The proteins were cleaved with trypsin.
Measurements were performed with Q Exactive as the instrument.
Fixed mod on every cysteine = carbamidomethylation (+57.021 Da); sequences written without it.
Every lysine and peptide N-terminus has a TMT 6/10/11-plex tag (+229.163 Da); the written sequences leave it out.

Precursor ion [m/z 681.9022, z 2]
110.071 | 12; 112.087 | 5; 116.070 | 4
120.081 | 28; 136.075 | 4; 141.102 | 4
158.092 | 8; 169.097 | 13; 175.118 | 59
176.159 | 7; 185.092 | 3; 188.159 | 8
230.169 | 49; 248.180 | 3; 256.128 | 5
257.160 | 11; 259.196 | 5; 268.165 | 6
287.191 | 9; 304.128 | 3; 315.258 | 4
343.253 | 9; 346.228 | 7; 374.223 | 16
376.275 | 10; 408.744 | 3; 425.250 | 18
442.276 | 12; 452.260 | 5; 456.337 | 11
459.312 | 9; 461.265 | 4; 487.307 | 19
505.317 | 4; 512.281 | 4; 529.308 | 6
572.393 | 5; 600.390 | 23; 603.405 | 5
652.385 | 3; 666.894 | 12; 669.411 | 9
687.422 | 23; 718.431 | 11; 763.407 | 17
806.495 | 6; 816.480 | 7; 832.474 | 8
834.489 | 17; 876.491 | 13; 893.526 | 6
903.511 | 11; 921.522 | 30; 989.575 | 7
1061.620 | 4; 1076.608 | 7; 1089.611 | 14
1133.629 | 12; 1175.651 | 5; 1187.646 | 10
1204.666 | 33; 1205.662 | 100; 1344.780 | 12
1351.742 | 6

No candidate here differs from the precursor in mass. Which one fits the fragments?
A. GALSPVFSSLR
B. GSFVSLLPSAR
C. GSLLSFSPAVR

Pick C, GSLLSFSPAVR.

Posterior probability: 99%
Peak identities: 175.12 is y1, 230.17 is whole tag, 921.52 is b7, 120.08 is immonium F, 687.42 is b5, 600.39 is b4, 487.31 is b3, 425.25 is y4-NH3, 763.41 is y7, 834.49 is b6, 374.22 is b2, 1089.61 is b9, 169.10 is PA internal, 876.49 is y8, 442.28 is y4, 903.51 is b7-H2O, 257.16 is y2-NH3, 287.19 is b1, 459.31 is a3, 669.41 is b5-H2O, 158.09 is y1-NH3, 989.58 is y9, 816.48 is b6-H2O, 346.23 is a2, 1076.61 is y10, 268.17 is PAV internal, 806.50 is a6, 893.53 is a7, 529.31 is y5, 256.13 is SPA internal, 112.09 is immonium R-NH3, 259.20 is a1, 572.39 is a4, 512.28 is y5-NH3, 141.10 is PA-CO internal, 1061.62 is a9, 185.09 is SP internal